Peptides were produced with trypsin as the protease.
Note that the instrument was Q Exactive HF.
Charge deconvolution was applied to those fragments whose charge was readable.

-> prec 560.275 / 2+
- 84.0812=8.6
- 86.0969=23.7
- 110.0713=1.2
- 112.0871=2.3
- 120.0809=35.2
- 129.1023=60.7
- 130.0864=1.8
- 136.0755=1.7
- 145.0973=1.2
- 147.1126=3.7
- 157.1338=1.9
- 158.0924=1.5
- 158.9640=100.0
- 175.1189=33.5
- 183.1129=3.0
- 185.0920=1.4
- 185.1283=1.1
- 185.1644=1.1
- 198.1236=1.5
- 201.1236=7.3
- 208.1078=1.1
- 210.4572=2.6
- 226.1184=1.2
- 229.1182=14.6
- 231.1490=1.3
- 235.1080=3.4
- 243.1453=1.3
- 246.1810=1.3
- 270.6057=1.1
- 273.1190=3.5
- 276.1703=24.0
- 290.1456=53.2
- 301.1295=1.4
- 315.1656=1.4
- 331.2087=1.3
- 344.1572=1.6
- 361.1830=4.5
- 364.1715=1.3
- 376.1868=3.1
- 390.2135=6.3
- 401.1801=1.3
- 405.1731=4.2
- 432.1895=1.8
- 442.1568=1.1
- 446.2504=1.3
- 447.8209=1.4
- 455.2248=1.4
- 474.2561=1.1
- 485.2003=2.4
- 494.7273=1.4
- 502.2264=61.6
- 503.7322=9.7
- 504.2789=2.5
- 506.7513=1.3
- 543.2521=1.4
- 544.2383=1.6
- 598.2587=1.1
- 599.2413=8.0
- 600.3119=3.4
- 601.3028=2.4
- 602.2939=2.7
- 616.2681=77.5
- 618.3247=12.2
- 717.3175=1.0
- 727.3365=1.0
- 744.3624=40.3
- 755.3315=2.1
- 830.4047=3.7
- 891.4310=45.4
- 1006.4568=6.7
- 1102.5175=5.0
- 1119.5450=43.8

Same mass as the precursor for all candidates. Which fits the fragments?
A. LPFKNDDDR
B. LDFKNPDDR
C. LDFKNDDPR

LDFKNPDDR, candidate B. The number of matched b and y ions is 6 for A, 14 for B and 11 for C.

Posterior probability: 99%
Annotation: 84.0812 (immonium K-17) | 86.0969 (immonium L/I) | 112.0871 (immonium R-17) | 120.0809 (immonium F) | 158.0924 (y1-17) | 175.1189 (y1) | 201.1236 (a2) | 229.1182 (b2) | 243.1453 (KN internal) | 273.1190 (y2-17) | 276.1703 (FK internal) | 290.1456 (y2) | 364.1715 (y6-17(2+)) | 376.1868 (b3) | 390.2135 (FKN internal) | 405.1731 (y3) | 442.1568 (NPDD internal) | 455.2248 (KNPD internal) | 485.2003 (y4-17) | 494.7273 (y8-18(2+)) | 502.2264 (y4) | 503.7322 (y8(2+)) | 504.2789 (b4) | 598.2587 (y5-18) | 599.2413 (y5-17) | 600.3119 (b5-18) | 601.3028 (b5-17) | 616.2681 (y5) | 618.3247 (b5) | 727.3365 (y6-17) | 744.3624 (y6) | 830.4047 (b7) | 891.4310 (y7) | 1006.4568 (y8) | 1119.5450 (precursor)